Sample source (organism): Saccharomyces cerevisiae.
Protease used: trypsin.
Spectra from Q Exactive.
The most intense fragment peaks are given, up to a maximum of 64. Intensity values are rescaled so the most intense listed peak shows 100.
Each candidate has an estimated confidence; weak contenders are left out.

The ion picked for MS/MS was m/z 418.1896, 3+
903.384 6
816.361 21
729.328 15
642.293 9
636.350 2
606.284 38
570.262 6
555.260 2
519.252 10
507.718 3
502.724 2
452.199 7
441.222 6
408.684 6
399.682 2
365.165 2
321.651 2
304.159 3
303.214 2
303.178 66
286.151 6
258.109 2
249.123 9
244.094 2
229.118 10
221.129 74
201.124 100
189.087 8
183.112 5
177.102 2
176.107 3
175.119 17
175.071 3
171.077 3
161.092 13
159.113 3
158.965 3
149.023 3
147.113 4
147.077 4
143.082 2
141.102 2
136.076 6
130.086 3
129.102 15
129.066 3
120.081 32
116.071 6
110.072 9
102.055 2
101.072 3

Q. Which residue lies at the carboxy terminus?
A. R, that is, arginine.

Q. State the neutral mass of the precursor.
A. Neutral mass: 1251.547 Da; formula: (m/z − 1.00728) × 3.

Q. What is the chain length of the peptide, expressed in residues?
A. Its length is 11 residues.

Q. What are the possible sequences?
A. TFTSSSSNHER, probability 99%

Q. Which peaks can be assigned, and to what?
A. 175.119 [y1]; 304.159 [y2]; 441.222 [y3]; 555.260 [y4]; 642.293 [y5]; 321.651 [y5²⁺]; 729.328 [y6]; 365.165 [y6²⁺]; 816.361 [y7]; 408.684 [y7²⁺]; 903.384 [y8]; 452.199 [y8²⁺]; 502.724 [y9²⁺]; 249.123 [b2]; 286.151 [y2-H2O]; 399.682 [y7-H2O²⁺]; 221.129 [a2]; 147.077 [int SS-CO]; 161.092 [int TS-CO]; 171.077 [int TS-H2O]; 175.071 [int SS]; 189.087 [int TS]; 102.055 [imm E]; 110.072 [imm H]; 120.081 [imm F]

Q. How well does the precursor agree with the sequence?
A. Using the theoretical m/z of 418.1899, one obtains an error of -0.8 ppm.

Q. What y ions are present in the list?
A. y1, y2, y3, y4, y5, y6, y7, y8 and y9.